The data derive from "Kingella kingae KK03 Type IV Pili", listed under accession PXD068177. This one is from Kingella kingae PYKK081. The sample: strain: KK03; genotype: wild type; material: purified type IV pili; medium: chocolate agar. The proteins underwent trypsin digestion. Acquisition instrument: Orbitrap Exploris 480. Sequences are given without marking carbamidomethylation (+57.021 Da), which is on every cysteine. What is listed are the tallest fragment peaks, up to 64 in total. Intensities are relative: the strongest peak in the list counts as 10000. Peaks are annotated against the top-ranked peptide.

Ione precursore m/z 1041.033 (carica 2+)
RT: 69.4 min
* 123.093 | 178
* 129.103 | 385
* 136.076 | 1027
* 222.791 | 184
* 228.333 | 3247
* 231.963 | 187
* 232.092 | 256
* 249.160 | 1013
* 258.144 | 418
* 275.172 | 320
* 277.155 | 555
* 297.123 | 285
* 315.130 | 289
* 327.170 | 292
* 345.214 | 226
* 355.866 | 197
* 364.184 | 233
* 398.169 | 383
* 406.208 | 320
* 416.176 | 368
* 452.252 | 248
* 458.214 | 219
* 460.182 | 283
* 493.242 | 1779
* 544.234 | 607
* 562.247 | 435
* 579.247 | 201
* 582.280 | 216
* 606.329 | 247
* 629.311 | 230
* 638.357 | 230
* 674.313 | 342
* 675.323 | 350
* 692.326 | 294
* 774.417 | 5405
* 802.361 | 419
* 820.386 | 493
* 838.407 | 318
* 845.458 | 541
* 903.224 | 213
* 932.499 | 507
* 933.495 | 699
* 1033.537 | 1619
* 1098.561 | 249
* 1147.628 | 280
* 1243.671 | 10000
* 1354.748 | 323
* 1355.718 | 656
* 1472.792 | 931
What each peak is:
m/z 275.172: y2 +QK
m/z 406.208: y3 +M
m/z 493.242: y4 +S
m/z 606.329: y5 +I
m/z 774.417: y7 +PA
m/z 845.458: y8 +A
m/z 932.499: y9 +S
m/z 1033.537: y10 +T
m/z 1243.671: y12 +PI
m/z 1472.792: y14 +TQ
m/z 277.155: b2 +IY
m/z 364.184: b3 +S
m/z 838.407: b8
m/z 129.103: y1-H2O
m/z 258.144: y2-NH3
m/z 692.326: b7-H2O
m/z 820.386: b8-H2O
m/z 249.160: a2
m/z 232.092: internal-SGS
m/z 136.076: Y immonium
Likeliest peptide: IYSGSTTQPITSAPAISMQK
Reliability: 99%
Calculated monoisotopic mass: 2080.0511 Da | Protein's organism: Kingella kingae